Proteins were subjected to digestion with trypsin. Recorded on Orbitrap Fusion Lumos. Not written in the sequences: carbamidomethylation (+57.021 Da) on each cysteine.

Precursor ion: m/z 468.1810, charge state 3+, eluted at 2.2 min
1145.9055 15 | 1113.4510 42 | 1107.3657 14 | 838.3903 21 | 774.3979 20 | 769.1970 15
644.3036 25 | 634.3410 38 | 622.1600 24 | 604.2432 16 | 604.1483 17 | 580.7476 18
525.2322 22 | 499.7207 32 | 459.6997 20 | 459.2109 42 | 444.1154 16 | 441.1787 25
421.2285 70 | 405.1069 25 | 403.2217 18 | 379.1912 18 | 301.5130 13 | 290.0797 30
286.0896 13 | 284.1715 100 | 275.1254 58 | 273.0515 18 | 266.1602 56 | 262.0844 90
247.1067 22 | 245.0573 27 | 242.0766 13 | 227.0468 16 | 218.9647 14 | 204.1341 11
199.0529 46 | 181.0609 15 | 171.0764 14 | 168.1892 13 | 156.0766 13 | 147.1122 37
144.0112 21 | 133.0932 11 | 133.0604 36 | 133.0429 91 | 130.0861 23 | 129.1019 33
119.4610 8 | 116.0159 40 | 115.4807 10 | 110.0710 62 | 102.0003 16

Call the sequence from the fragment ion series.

The uncharged mass of the precursor at m/z 468.1810 (3+) is 1401.521 Da.

y series (read from the C-terminus; start 19.018, water plus a proton):
y1 147.1122: +128.0944 = K
y2 284.1715: +137.0593 = H
y3 421.2285: +137.0570 = H
y5 634.3410: +213.1125 = a gap (could be G + R, or N + V, in either order)
y7 838.3903: +204.0493 = a gap (could be G + M(+15.99), in either order)
y9 1113.4510: +275.0607 = a gap (could be C(+57.02) + D, in either order)
Subtract the last y ion from the whole peptide (MH+): 289.08 = a gap (could be C(+57.02) + E, in either order)

Stepping through the b ions from the N-terminus, beginning from a proton (1.007):
b2 290.0797: +289.0724 = a gap (could be C(+57.02) + E, in either order)
b3 405.1069: +115.0272 = D
b5 622.1600: +217.0531 = a gap (could be C(+57.02) + G, in either order)
b6 769.1970: +147.0370 = M(+15.99)

Joining the ladders at b 405.1069 and y 838.3903: 160.04 = C(+57.02)
Joining the ladders at b 622.1600 and y 838.3903: 57.01 = G

The steps fix <289.0724>DCGM[+15.9949]<213.1125>HHK, where a mass stands for residues that they leave open.

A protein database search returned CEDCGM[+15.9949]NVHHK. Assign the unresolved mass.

The gap of 289.0724 is C[+57.0215]E, calculated 289.073.
The gap of 213.1125 is NV, calculated 213.111.
Peptide mass: 1401.522 Da (calculated).

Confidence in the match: firm
Interpreted peaks: 284.1715 y2 | 133.0429 a1 | 262.0844 a2 | 421.2285 y3 | 110.0710 immonium H | 275.1254 internal HH | 266.1602 y2-H2O | 1113.4510 y9 | 634.3410 y5 | 147.1122 y1 | 129.1019 y1-H2O | 499.7207 y8++ | 290.0797 b2 | 405.1069 b3 | 622.1600 b5 | 130.0861 y1-NH3 | 838.3903 y7 | 774.3979 y7-CH4SO | 403.2217 y3-H2O | 604.1483 b5-H2O | 769.1970 b6